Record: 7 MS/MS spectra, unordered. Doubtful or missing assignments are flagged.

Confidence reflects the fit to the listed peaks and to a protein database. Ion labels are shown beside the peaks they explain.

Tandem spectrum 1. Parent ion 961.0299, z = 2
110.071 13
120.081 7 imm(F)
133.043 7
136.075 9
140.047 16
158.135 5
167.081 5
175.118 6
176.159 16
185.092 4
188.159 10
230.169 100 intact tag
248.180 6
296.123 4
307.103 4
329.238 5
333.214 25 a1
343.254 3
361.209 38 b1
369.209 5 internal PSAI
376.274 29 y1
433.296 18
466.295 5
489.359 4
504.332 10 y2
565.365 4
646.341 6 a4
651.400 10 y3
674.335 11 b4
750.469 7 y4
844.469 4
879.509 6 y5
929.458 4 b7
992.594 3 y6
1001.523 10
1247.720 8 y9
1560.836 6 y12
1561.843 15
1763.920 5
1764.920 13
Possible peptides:
#1 (tmt)-MPSEPSAIEVFQK(tmt)	firm, 99%

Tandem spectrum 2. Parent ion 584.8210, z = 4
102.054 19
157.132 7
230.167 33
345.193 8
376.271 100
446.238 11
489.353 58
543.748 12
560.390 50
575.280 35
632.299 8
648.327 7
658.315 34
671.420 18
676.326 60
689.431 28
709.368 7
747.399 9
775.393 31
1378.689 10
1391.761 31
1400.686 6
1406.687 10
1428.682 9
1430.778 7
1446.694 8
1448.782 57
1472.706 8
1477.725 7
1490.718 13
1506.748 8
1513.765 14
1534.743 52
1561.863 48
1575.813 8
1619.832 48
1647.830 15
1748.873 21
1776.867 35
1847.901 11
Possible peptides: unknown

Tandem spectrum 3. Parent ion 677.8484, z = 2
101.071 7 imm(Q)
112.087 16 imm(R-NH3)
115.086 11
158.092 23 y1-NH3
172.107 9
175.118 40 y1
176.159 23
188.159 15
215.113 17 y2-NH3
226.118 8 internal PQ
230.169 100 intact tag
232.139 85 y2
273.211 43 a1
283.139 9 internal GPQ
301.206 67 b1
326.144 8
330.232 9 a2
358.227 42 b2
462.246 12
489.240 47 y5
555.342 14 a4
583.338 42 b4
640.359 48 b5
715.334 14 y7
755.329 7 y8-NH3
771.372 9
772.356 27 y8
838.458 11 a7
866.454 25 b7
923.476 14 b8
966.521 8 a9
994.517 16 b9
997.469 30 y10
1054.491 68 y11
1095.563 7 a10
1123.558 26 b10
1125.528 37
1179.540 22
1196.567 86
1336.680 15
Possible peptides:
#1 (tmt)-AGPQGPQ(deam)GAEGR	firm, 98%

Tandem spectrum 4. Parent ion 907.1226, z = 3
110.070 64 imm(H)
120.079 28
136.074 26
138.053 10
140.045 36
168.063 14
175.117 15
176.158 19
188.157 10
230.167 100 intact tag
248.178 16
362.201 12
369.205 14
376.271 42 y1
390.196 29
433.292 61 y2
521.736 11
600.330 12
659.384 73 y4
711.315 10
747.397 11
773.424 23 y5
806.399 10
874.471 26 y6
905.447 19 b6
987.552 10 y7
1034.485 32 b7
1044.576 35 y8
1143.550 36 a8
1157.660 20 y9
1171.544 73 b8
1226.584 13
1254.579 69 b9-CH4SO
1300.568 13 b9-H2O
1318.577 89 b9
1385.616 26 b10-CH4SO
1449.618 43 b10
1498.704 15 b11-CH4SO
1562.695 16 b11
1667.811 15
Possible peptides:
#1 (tmt)-DEGW(kyn)LAEHM(ox)MILGLTNPEGK(tmt)	fair, 80%

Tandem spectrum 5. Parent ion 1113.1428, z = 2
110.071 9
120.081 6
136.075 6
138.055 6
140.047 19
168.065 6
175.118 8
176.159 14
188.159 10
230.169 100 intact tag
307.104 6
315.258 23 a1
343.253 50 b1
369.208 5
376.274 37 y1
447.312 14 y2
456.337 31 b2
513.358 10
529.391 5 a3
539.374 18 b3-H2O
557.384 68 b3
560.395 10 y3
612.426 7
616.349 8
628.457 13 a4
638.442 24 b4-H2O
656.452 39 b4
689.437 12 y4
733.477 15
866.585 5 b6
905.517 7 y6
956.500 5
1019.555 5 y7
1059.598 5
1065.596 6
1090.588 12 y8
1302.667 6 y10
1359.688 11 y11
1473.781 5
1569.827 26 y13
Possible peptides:
#1 (tmt)-IITVPLGPDANTN(deam)ELAK(tmt)	good, 95%

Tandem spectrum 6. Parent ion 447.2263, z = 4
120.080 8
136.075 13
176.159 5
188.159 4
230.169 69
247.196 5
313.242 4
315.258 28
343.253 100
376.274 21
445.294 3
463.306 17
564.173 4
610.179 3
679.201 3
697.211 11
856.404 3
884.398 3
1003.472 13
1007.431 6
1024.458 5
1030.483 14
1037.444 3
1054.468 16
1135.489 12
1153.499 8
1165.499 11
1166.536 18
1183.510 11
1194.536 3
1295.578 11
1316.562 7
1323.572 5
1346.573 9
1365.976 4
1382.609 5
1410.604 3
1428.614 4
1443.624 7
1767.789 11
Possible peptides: no peptide assigned

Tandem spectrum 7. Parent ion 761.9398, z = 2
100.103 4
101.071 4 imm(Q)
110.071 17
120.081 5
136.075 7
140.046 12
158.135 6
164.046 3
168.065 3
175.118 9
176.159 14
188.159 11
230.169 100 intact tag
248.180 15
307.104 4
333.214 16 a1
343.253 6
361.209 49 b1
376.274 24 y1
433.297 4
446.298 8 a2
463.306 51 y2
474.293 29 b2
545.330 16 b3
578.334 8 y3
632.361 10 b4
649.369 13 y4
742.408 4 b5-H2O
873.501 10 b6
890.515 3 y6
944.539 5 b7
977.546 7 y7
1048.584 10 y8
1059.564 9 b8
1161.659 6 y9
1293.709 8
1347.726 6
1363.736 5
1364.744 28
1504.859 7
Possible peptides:
#1 (tmt)-MIASQLADSK(tmt) as its M+1 isotope	firm, 99%

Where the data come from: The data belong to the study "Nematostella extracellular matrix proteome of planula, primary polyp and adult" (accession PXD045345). Sampled organism(s): Nematostella vectensis. Digest: trypsin. MS/MS acquired on Q Exactive.